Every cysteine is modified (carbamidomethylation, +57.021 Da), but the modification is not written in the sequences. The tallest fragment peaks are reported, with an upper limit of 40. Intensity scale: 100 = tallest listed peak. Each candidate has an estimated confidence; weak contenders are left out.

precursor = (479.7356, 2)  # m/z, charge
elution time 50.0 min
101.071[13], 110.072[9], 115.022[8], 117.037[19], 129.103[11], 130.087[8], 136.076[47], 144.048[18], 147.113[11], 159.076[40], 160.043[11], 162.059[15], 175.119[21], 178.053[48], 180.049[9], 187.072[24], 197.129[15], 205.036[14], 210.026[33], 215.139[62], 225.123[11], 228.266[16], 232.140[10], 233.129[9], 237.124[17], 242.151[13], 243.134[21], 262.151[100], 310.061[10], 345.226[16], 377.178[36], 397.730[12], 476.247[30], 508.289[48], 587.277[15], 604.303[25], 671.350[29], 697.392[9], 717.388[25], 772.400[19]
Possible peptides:
#1 DATYYIGR (99%)
Elemental formula: C43H63N11O14 | Theoretical neutral mass: 957.4556 Da | Intensity explained: 28% | Bonds covered: 6 of 7 | Observed mass: 957.457 Da | Order taken from the database: D1-A2
Peak labels: y1 (175.119) | y2 (232.140) | y3 (345.226) | y4 (508.289) | y5 (671.350) | y6 (772.400) | b2 (187.072) | a2 (159.076) | imm. Y (136.076)

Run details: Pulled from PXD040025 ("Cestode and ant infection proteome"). The specimen is from Temnothorax nylanderi. The study asks how the cestode Anomotaenia brevis changes its ant intermediate host Temnothorax nylanderi, which lives longer and changes behaviour and colour when infected. Haemolymph proteomes of infected ants and uninfected ants were compared to find parasite-secreted proteins and shifts in host proteins. Cleaved with trypsin. Mass spectrometer: Q Exactive HF. Fragmentation method: HCD.